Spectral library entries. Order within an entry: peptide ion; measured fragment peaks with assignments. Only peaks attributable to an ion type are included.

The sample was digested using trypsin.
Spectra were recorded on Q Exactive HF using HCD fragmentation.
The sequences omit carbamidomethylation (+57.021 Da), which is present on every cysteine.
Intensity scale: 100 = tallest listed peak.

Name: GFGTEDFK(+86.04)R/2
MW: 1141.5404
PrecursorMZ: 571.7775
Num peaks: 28
158.093 2 y1-17
159.077 7 GT internal
175.119 18 y1
177.102 100 a2
203.102 3 TE-28 internal
205.097 33 b2
231.098 4 TE internal
262.119 10 b3
335.172 2 a4
345.156 3 b4-18
363.166 2 b4
381.693 3 y5-18(2+)
389.250 8 y2
441.223 2 y6(2+)
460.727 21 y7-18(2+)
474.199 4 b5-18
519.298 2 y3-17
534.262 3 y8-18(2+)
536.319 23 y3
543.267 2 y8(2+)
562.772 10 p-18(2+)
589.225 2 b6-18
651.346 42 y4
762.379 6 y5-18
780.389 45 y5
881.436 20 y6
920.446 18 y7-18
938.458 91 y7
Certainty: strong, 90%

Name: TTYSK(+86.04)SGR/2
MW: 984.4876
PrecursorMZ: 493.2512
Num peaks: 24
158.093 2 y1-17
175.108 38 a2
175.117 3 y1
185.092 8 b2-18
203.103 29 b2
223.108 4 YS-28 internal
232.140 5 y2
237.123 7 TY-28 internal
251.103 5 YS internal
265.118 2 TY internal
267.156 2 y4(2+)
310.671 2 y5(2+)
319.172 18 y3
348.155 7 b3-18
383.197 3 y6-18(2+)
392.203 11 y6(2+)
433.723 3 y7-18(2+)
533.305 19 y4
602.325 5 y5-18
620.336 67 y5
765.387 4 y6-18
783.399 100 y6
866.432 2 y7-18
884.446 7 y7
Certainty: strong, 90%

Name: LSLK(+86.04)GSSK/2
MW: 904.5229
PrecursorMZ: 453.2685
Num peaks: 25
173.129 43 a2
183.113 3 b2-18
201.123 30 b2
216.134 1 y2-18
234.145 6 y2
272.160 2 K(+86.04)G internal
296.197 6 b3-18
296.669 2 y5(2+)
321.177 4 y3
328.223 4 LK(+86.04) internal
353.211 15 y6(2+)
359.194 1 K(+86.04)GS internal
360.189 5 y4-18
378.198 42 y4
385.244 1 LK(+86.04)G internal
396.727 4 y7(2+)
415.255 2 SLK(+86.04) internal
444.264 3 p-18(2+)
472.277 3 SLK(+86.04)G internal
574.318 5 y5-18
592.330 46 y5
687.404 5 y6-18
705.414 66 y6
774.436 12 y7-18
792.446 100 y7
Certainty: strong, 90%